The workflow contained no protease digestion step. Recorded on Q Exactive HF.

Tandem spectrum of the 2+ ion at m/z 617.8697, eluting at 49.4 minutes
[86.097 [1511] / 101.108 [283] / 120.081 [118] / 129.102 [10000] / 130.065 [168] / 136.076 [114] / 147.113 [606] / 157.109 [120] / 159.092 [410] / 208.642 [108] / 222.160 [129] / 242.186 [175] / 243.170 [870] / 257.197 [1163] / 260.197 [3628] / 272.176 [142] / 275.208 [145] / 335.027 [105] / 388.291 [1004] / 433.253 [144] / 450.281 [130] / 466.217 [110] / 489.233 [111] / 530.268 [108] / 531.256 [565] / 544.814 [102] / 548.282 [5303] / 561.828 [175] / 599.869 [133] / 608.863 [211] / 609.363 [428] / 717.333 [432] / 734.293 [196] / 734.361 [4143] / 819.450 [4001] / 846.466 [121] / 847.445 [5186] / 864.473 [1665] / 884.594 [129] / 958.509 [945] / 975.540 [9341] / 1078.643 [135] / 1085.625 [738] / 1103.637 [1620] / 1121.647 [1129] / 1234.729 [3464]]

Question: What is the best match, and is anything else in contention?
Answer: {"RYLDWIKKI": "99%"}

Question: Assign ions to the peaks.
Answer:
| m/z | ion |
|---|---|
| 975.54 | b7 |
| 548.28 | b4 |
| 847.45 | b6 |
| 734.36 | b5 |
| 819.45 | a6 |
| 260.20 | y2 |
| 1234.73 | prec |
| 1103.64 | b8 |
| 86.10 | imm(L/I) |
| 257.20 | internal-KK |
| 388.29 | y3 |
| 958.51 | b7-NH3 |
| 243.17 | y2-NH3 |
| 1085.63 | b8-H2O |
| 531.26 | b4-NH3 |
| 717.33 | b5-NH3 |
| 159.09 | imm(W) |
| 101.11 | imm(K) |
| 608.86 | prec-H2O++ |
| 242.19 | y2-H2O |
| 433.25 | b3 |
| 136.08 | imm(Y) |
| 530.27 | b4-H2O |

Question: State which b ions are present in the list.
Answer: b3, b4, b5, b6, b7 and b8.

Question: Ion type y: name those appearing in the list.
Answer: y2 and y3.